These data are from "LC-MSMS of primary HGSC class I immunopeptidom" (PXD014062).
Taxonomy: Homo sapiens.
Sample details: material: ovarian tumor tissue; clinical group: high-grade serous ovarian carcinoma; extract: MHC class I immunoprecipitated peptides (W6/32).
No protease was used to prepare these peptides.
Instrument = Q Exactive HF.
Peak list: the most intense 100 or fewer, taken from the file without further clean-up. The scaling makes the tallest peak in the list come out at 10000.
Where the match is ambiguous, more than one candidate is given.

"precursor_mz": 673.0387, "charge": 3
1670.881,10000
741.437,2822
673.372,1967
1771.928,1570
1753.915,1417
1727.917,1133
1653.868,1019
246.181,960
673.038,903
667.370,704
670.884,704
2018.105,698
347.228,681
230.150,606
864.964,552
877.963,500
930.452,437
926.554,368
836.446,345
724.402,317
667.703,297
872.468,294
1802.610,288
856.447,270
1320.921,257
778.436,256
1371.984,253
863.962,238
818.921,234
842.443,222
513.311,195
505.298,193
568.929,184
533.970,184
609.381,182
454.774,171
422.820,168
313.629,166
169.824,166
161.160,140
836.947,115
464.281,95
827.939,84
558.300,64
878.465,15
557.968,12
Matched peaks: 246.181 -> y2 +KV, 347.228 -> y3 +T, 741.437 -> b6, 926.554 -> b8 +GK, 513.311 -> b9^2+ +V, 670.884 -> b12^2+ +VSE, 778.436 -> b14^2+ +TN, 1670.881 -> b15 +D, 1771.928 -> b16 +T, 609.381 -> b5-NH3, 454.774 -> b8-H2O^2+, 1653.868 -> b15-NH3, 1753.915 -> b16-H2O, 877.963 -> b16-NH3^2+, 667.370 -> p-NH3^3+, 673.038 -> p^3+, 230.150 -> TK internal, 667.703 -> p-NH3^3+ 13C, 673.372 -> p^3+ 13C, 878.465 -> b16-NH3^2+ 13C
Match: TRRIVDGKVVSETNDTKV
Estimated confidence: strong, 90%
PTMs: none
Molecular formula: C84H149N27O30
Monoisotopic mass: 2016.0964 Da
Precursor mass error: -1.0 ppm
Intensity explained: 78%
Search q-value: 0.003
Source protein: Keratin, type I cytoskeletal 18 (KRT18, P05783)
Location: 410-427
Species: Homo sapiens
Neutral mass: 2016.094 Da